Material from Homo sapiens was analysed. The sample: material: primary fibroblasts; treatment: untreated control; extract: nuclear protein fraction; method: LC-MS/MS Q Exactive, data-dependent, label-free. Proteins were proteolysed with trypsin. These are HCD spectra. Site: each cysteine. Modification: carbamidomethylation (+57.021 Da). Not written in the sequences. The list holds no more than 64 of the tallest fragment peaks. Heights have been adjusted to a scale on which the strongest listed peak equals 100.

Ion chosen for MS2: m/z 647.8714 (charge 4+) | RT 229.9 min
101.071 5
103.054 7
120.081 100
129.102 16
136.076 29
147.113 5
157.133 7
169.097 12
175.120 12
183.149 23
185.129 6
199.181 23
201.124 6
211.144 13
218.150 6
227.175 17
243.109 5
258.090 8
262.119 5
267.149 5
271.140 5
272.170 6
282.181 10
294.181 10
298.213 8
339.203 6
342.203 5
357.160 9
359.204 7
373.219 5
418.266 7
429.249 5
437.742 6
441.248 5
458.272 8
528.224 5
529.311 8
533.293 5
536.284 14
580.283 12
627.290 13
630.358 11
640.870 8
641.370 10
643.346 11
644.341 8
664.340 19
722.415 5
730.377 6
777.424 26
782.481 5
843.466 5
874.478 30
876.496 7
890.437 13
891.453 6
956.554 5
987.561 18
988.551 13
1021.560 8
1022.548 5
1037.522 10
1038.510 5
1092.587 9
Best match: ILALEKLGAVFNQVAFPLQYTPR
Match confidence: confident, 99%
Also possible: none
Modified residues: none
Formula: C123H194N30O31
Theoretical neutral mass: 2587.4526 Da
Protein match: Splicing factor 3B subunit 3 (SF3B3, Q15393)
Position in protein: 764-786
Species: Homo sapiens
Measured neutral mass: 2587.456 Da
Residues the ladder does not order: L4-V14
Fragment matches: imm. Q at 101.071, imm. F at 120.081, imm. Y at 136.076, int. LA-CO at 157.133, y1 at 175.120, int. PL-CO at 183.149, int. LA at 185.129, a2 at 199.181, int. PL at 211.144, b2 at 227.175, int. NQ at 243.109, int. FN at 262.119, y2 at 272.170, b3 at 298.213, int. PLQ at 339.203, y3 at 373.219, int. AFPL at 429.249, y7++ at 437.742, y4 at 536.284, y5 at 664.340, y6 at 777.424, y7 at 874.478, y8 at 1021.560, y9 at 1092.587